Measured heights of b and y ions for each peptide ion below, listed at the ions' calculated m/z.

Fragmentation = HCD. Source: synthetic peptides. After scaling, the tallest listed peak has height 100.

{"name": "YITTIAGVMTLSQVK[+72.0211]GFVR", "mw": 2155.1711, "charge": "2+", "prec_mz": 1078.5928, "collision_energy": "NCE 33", "mass": [175.119,274.187,277.155,378.202,478.277,479.250,678.393,720.393,777.462,905.520,992.552,1105.636,1206.684,1337.725,1436.793,1493.814,1564.852,1678.908], "intensity": [70,20,79,28,59,26,28,14,17,17,90,36,63,100,19,74,83,25], "label": ["y(1)","y(2)","b(2)","b(3)","y(4)","b(4)","y(5)","b(7)","y(6)","y(7)","y(8)","y(9)","y(10)","y(11)","y(12)","y(13)","y(14)","b(15)"]}

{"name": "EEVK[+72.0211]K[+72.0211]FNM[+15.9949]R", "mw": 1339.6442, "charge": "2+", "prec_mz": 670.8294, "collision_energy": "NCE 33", "mass": [175.119,259.092,322.154,358.161,436.197,492.253,541.787,558.277,583.266,758.393,783.382,983.498,1082.566], "intensity": [27,62,13,7,38,25,9,5,84,2,100,53,17], "label": ["y(1)","b(2)","y(2)","b(3)","y(3)","y(6)^2","y(7)^2","b(4)","y(4)","b(5)","y(5)","y(6)","y(7)"]}

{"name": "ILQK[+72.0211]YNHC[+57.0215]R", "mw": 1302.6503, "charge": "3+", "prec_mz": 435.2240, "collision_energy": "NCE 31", "mass": [175.119,227.175,236.608,355.234], "intensity": [100,70,11,5], "label": ["y(1)","b(2)","y(3)^2","b(3)"]}

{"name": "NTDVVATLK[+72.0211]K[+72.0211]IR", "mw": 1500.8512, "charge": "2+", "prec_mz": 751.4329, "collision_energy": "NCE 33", "mass": [175.119,216.098,288.203,331.125,430.193,488.319,529.262,600.299,688.435,801.519,902.567,973.604,1072.672,1171.741,1286.768,1387.816], "intensity": [18,57,6,42,26,13,5,2,25,20,51,100,93,21,27,1], "label": ["y(1)","b(2)","y(2)","b(3)","b(4)","y(3)","b(5)","b(6)","y(4)","y(5)","y(6)","y(7)","y(8)","y(9)","y(10)","y(11)"]}

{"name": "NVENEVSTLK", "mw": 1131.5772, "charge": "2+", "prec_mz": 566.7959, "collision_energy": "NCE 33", "mass": [147.113,214.119,260.197,343.161,361.245,448.277,547.345,586.247,676.388,790.430,919.473], "intensity": [14,27,6,13,11,30,17,2,9,36,100], "label": ["y(1)","b(2)","y(2)","b(3)","y(3)","y(4)","y(5)","b(5)","y(6)","y(7)","y(8)"]}

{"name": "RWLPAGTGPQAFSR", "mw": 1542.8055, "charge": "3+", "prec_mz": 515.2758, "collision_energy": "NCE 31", "mass": [175.119,228.640,262.151,277.166,343.188,353.188,381.698,409.219,420.230,432.222,456.272,480.257,496.251,608.315,624.362,681.383,685.354,694.359,705.368,762.389,782.431,839.452,863.437,920.458,991.496], "intensity": [91,2,13,22,22,100,4,43,6,57,70,92,15,60,29,55,15,16,63,26,14,30,5,6,7], "label": ["y(1)","b(3)^2","y(2)","b(4)^2","b(2)","y(6)^2","y(7)^2","y(3)","b(8)^2","y(8)^2","b(3)","y(4)","y(10)^2","y(5)","b(5)","b(6)","b(13)^2","y(13)^2","y(6)","y(7)","b(7)","b(8)","y(8)","y(9)","y(10)"]}

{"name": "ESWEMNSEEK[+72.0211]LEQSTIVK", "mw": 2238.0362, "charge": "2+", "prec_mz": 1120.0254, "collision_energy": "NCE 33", "mass": [147.113,403.161,460.313,532.204,547.345,675.404,804.446,917.530,1117.646,1246.689,1462.764,1576.807,1707.847], "intensity": [52,61,46,48,75,66,94,100,65,45,55,48,48], "label": ["y(1)","b(3)","y(4)","b(4)","y(5)","y(6)","y(7)","y(8)","y(9)","y(10)","y(12)","y(13)","y(14)"]}

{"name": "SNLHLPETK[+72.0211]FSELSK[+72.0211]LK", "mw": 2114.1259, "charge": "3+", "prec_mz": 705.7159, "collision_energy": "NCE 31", "mass": [147.113,202.082,260.197,315.166,330.718,395.239,438.755,452.225,460.313,546.788,547.345,565.309,620.322,660.429,728.359,775.919,789.472,791.405,832.461,876.504,900.991,928.475,1014.554,1023.572,1092.568,1223.688,1239.637,1453.778], "intensity": [52,7,20,17,1,5,2,34,17,20,37,100,6,34,2,2,34,7,1,72,1,1,2,66,23,2,7,1], "label": ["y(1)","b(2)","y(2)","b(3)","y(5)^2","y(6)^2","y(7)^2","b(4)","y(3)","b(9)^2","y(4)","b(5)","b(10)^2","y(5)","b(12)^2","y(12)^2","y(6)","b(7)","y(13)^2","y(7)","y(14)^2","b(15)^2","y(16)^2","y(8)","b(9)","y(9)","b(10)","y(11)"]}

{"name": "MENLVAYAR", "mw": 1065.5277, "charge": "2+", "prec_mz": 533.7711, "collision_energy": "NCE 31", "mass": [175.119,246.156,261.090,346.708,375.133,409.219,480.257,488.217,579.325,587.286,658.323,692.409,806.452,821.386,892.423,935.495], "intensity": [57,8,57,1,54,13,100,14,79,4,6,38,81,1,1,15], "label": ["y(1)","y(2)","b(2)","y(6)^2","b(3)","y(3)","y(4)","b(4)","y(5)","b(5)","b(6)","y(6)","y(7)","b(7)","b(8)","y(8)"]}

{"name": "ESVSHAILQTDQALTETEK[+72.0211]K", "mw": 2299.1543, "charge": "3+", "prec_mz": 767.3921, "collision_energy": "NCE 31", "mass": [147.113,217.082,289.163,306.143,316.150,347.229,353.685,419.227,460.750,476.271,483.256,533.780,540.241,577.319,591.293,611.278,655.323,668.336,690.841,706.362,724.362,788.907,797.907,807.409,837.446,920.494,949.497,965.505,991.531,993.013,1066.553,1119.589,1181.580,1335.664,1380.675,1463.722], "intensity": [41,21,2,1,4,51,6,8,3,13,15,9,5,39,12,42,15,1,8,71,59,7,6,100,41,56,3,17,29,3,8,9,13,5,4,1], "label": ["y(1)","b(2)","y(4)^2","b(6)^2","b(3)","y(2)","y(5)^2","b(8)^2","y(7)^2","y(3)","b(9)^2","b(10)^2","b(5)","y(4)","b(11)^2","b(6)","b(12)^2","y(11)^2","b(13)^2","y(5)","b(7)","y(13)^2","b(15)^2","y(6)","b(8)","y(7)","y(16)^2","b(9)","y(8)","y(17)^2","b(10)","y(9)","b(11)","y(11)","b(13)","y(12)"]}

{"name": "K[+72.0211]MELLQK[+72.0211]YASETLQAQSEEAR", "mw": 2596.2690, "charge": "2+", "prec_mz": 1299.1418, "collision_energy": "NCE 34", "mass": [175.119,246.156,332.164,461.206,574.291,591.273,719.332,790.369,918.428,1133.563,1348.634,1419.671,1582.734], "intensity": [50,38,45,100,21,33,25,37,30,55,34,82,39], "label": ["y(1)","y(2)","b(2)","b(3)","b(4)","y(5)","y(6)","y(7)","y(8)","y(19)^2","y(12)","y(13)","y(14)"]}

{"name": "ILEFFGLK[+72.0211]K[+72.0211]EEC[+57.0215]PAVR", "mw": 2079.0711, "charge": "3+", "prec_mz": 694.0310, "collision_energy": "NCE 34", "mass": [175.119,221.642,227.175,345.224,356.218,442.277,630.816,707.376,903.953], "intensity": [100,6,51,6,26,76,71,16,11], "label": ["y(1)","y(4)^2","b(2)","y(3)","b(3)","y(4)","y(9)^2","b(6)","b(14)^2"]}

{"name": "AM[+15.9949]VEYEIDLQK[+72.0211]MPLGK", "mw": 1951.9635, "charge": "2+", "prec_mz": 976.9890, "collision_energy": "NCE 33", "mass": [147.113,204.134,219.080,317.218,318.148,414.271,447.191,545.312,739.297,745.428,873.486,986.570,1101.597,1214.681,1343.724], "intensity": [9,29,72,7,25,100,12,26,7,12,6,8,14,8,5], "label": ["y(1)","y(2)","b(2)","y(3)","b(3)","y(4)","b(4)","y(5)","b(6)","y(6)","y(7)","y(8)","y(9)","y(10)","y(11)"]}

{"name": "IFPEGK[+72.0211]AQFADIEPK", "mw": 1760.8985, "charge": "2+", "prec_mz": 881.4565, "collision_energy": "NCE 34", "mass": [147.113,244.166,261.160,373.208,486.292,672.356,751.380,819.425,1018.520,1275.658,1404.701,1501.753], "intensity": [100,35,9,19,6,8,13,10,11,20,11,13], "label": ["y(1)","y(2)","b(2)","y(3)","y(4)","y(6)","y(13)^2","y(7)","y(9)","y(11)","y(12)","y(13)"]}